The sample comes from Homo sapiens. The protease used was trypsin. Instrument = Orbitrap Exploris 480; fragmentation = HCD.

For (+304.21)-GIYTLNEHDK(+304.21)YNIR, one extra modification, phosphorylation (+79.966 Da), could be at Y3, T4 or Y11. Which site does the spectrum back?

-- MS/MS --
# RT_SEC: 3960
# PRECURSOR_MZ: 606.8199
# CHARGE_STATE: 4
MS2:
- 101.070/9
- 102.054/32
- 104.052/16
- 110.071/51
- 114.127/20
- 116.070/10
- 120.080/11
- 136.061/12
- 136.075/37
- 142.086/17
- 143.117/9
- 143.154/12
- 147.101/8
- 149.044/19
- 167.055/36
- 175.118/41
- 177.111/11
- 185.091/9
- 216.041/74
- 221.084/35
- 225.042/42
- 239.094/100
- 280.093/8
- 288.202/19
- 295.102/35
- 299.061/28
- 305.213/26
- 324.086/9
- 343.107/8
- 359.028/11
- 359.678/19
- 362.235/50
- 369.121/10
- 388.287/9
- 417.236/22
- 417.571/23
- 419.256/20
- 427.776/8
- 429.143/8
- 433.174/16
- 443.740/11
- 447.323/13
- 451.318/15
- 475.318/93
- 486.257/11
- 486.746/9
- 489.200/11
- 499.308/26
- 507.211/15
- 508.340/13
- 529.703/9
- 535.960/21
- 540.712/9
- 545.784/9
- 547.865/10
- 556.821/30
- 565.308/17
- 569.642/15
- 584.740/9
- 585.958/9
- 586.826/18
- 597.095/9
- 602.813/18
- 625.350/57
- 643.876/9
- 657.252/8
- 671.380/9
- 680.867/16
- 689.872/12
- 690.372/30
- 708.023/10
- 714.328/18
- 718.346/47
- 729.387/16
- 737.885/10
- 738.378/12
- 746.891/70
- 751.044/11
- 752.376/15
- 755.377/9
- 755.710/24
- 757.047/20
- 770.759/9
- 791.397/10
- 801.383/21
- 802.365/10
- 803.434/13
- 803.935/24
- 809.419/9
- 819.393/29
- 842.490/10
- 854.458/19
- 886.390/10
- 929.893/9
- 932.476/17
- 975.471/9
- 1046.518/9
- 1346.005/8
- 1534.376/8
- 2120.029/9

The residue carrying it is Y3: (+304.21)-GIY(+79.97)TLNEHDK(+304.21)YNIR. The evidence from y11+++ at 569.642 and b3 at 718.346 fits Y3 and not T4. The ion evidence from y7++ at 625.350, b3 at 718.346 and y9++ at 746.891 matches a modified Y3 and not a modification on Y11.

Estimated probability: 0.99
Fragment annotation: y1 at 175.118, y2 at 288.202, y4 at 565.308, y5++ at 499.308, y6++ at 556.821, y7++ at 625.350, y7+++ at 417.236, y8++ at 689.872, y9++ at 746.891, y10++ at 803.434, y10+++ at 535.960, y11+++ at 569.642, y12++ at 975.471, b1 at 362.235, b2 at 475.318, b3 at 718.346, b4 at 819.393, b5 at 932.476, b6 at 1046.518, b9++ at 714.328, y8-H2O++ at 680.867, y9-H2O++ at 737.885, y9-NH3++ at 738.378, b4-H2O at 801.383, b12-NH3 at 2120.029, a2 at 447.323, a4 at 791.397, imm. E at 102.054, imm. H at 110.071, imm. Y at 136.075, imm. Y(ph) at 216.041, whole tag at 305.213, y7+++ isotope at 417.571, y10++ isotope at 803.935